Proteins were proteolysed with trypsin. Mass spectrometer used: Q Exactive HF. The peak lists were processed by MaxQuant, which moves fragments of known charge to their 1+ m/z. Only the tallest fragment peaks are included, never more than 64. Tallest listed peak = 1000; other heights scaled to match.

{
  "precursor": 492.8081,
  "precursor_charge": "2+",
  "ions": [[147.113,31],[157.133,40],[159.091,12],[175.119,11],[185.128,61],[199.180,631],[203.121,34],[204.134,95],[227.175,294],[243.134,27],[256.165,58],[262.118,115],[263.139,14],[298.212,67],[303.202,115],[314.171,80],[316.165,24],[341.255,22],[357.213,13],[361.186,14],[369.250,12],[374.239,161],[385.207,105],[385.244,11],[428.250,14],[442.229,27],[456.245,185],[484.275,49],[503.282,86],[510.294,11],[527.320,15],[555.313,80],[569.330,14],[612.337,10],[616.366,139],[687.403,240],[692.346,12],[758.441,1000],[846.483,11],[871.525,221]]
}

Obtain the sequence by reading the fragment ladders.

At charge 2+, a precursor m/z of 492.8081 gives a neutral mass of 983.602 Da.

Stepping through the y ions from the C-terminus, beginning from water plus a proton (19.018):
y1 147.113: +128.095 = K
y2 204.134: +57.021 = G
y3 303.202: +99.068 = V
y4 374.239: +71.037 = A
y5 503.282: +129.043 = E
y6 616.366: +113.084 = L/I
y7 687.403: +71.037 = A
y8 758.441: +71.038 = A
y9 871.525: +113.084 = L/I
Subtract the last y ion from the whole peptide (MH+): 113.08 = L/I

b ladder, read from the N-terminal end, beginning with a proton (1.007):
b2 227.175: +226.168 = possibly L/I + L/I
b3 298.212: +71.037 = A
b4 369.250: +71.038 = A

This spectrum was matched to ILAALEAVGK, which has a computed mass of 983.602 Da. The steps do not tell L from I, so the letters chosen there are not shown by the ladders.

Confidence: confident, 99%
Ion assignments:
ion	m/z
y1+	147.11
int(LA-CO)	157.13
int(LA)	185.13
a2+	199.18
y2+	204.13
b2+	227.18
int(LE)	243.13
int(LAA)	256.17
b3+	298.21
y3+	303.20
int(ALE)	314.17
a4+	341.26
y4-NH3+	357.21
b4+	369.25
y4+	374.24
int(AALE)	385.21
y5+	503.28
y6+	616.37
y7+	687.40
y8+	758.44
y9+	871.53